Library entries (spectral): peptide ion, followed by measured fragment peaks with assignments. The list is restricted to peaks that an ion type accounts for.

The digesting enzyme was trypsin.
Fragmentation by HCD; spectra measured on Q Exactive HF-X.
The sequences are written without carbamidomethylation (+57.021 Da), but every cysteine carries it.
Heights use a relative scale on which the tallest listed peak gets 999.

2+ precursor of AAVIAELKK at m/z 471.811
(102.06 420)(immonium E)  (115.09 329)(a(2))  (129.10 999)(y(1)-18)  (130.09 195)(y(1)-17)  (143.08 371)(b(2))  (147.11 562)(y(1))  (242.15 466)(b(3))  (275.21 91)(y(2))  (351.24 88)(y(6)^2)  (388.30 125)(y(3))
(400.77 197)(y(7)^2)  (517.35 109)(y(4))  (588.38 744)(y(5))  (701.47 724)(y(6))  (800.54 313)(y(7))
How sure: near certain, 99%

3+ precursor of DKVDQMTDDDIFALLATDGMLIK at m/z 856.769
(101.07 58)(immonium Q)  (120.08 762)(immonium F)  (129.10 150)(y(1)-18)  (130.09 144)(y(1)-17)  (147.11 263)(y(1))  (157.14 57)(int(AL-28))  (185.13 77)(int(AL))  (199.18 74)(int(LL-28))  (219.12 100)(int(FA))  (227.18 66)(int(LL))
(244.10 54)(int(DQ))  (244.13 63)(b(2))  (260.20 167)(y(2))  (302.16 56)(int(GML))  (325.19 130)(b(3)-18)  (332.20 73)(int(IFA))  (343.20 153)(b(3))  (373.29 143)(y(3))  (417.19 52)(int(DGML))  (447.14 54)(int(TDDD))
(476.19 48)(int(DQMT))  (504.33 50)(y(4))  (561.35 248)(y(5))  (582.24 79)(b(10)^2)  (586.29 50)(b(5))  (638.78 119)(b(11)^2)  (676.38 230)(y(6))  (703.31 44)(b(12)-18^2)  (703.81 53)(b(12)-17^2)  (712.32 179)(b(12)^2)
(717.33 58)(b(6))  (738.83 114)(b(13)-18^2)  (739.33 126)(b(13)-17^2)  (747.83 256)(b(13)^2)  (777.43 620)(y(7))  (804.38 105)(b(14)^2)  (830.46 112)(y(8)-18)  (848.47 999)(y(8))  (943.55 70)(y(9)-18)  (961.55 533)(y(9))
(1074.64 188)(y(10))  (1163.47 303)(b(10))  (1276.55 383)(b(11))  (1292.76 61)(y(12))  (1494.66 161)(b(13))  (1607.75 59)(b(14))
How sure: near certain, 99%

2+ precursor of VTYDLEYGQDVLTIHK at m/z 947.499
(110.07 124)(immonium H)  (129.10 100)(y(1)-18)  (130.09 61)(y(1)-17)  (136.08 561)(immonium Y)  (147.11 144)(y(1))  (173.13 247)(a(2))  (183.12 81)(b(2)-18)  (201.13 570)(b(2))  (229.12 114)(int(DL))  (237.13 71)(int(TY-28))
(243.14 139)(int(LE))  (251.15 64)(int(IH))  (265.12 70)(int(TY))  (266.16 226)(y(2)-18)  (279.10 180)(int(YD))  (284.18 648)(y(2))  (346.18 198)(b(3)-18)  (358.17 175)(int(DLE))  (380.15 474)(int(TYD))  (392.19 153)(int(YDL))
(397.26 218)(y(3))  (461.21 61)(b(4)-18)  (479.22 563)(b(4))  (493.24 259)(int(TYDL))  (498.31 430)(y(4))  (521.23 176)(int(YDLE))  (564.31 140)(a(5))  (574.30 139)(b(5)-18)  (592.31 152)(b(5))  (611.40 265)(y(5))
(703.34 139)(b(6)-18)  (708.39 72)(y(12)^2)  (710.47 201)(y(6))  (721.35 198)(b(6))  (825.50 183)(y(7))  (847.44 116)(y(14)^2)  (884.41 68)(b(7))  (897.97 70)(y(15)^2)  (938.49 83)(p-18^2)  (953.55 139)(y(8))
(1010.58 999)(y(9))  (1155.63 62)(y(10)-18)  (1173.64 997)(y(10))  (1284.67 140)(y(11)-18)  (1302.69 555)(y(11))  (1415.77 186)(y(12))  (1530.80 153)(y(13))  (1693.87 87)(y(14))
How sure: near certain, 99%